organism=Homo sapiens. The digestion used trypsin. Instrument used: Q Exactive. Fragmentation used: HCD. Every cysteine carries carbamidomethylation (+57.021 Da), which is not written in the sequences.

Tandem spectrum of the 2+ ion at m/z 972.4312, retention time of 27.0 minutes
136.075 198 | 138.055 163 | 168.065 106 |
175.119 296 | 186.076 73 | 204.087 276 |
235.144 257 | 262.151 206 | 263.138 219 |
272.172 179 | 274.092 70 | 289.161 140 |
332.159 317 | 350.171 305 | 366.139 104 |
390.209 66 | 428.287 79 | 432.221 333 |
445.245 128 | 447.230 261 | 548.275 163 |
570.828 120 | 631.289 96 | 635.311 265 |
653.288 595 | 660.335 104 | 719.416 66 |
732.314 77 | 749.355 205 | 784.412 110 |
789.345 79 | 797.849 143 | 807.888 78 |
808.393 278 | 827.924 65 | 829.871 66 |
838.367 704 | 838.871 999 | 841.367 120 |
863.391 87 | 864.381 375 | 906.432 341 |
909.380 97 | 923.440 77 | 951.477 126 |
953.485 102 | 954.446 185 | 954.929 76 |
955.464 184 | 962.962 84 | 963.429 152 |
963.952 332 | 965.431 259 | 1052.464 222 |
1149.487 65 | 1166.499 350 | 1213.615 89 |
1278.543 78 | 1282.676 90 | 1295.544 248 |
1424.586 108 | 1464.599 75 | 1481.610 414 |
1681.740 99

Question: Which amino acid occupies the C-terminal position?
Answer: R, arginine.

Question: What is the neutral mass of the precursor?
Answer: 1942.848 Da, calculated as (m/z − 1.00728) × 2.

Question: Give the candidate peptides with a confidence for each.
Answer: VYSLGEENSTN[+0.9840]NSTGQSR 0.95

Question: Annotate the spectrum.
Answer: y(14) = 1481.61; y(8) = 864.38; y(11) = 1166.50; b(3)-H2O = 332.16; b(3) = 350.17; y(1) = 175.12; y(6) = 635.31; y(4) = 447.23; y(9) = 965.43; a(2) = 235.14; y(12) = 1295.54; y(10) = 1052.46; b(2) = 263.14; y(2) = 262.15; y(7) = 749.36; imm(Y) = 136.08; y(5) = 548.28; parent-H2O²⁺ = 963.43; y(15)²⁺ = 797.85; b(4)-H2O = 445.25; y(16)²⁺ = 841.37; y(13) = 1424.59; y(16) = 1681.74; y(15)-NH3²⁺ = 789.35; y(3) = 390.21; y(11)-NH3 = 1149.49

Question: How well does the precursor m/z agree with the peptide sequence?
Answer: Computed m/z 972.4325, giving -1.3 ppm error.

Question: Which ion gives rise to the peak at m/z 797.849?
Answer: Ion y(15)²⁺ is the peak at m/z 797.849: the last 15 residues (LGEENSTNNSTGQSR), charge 2+.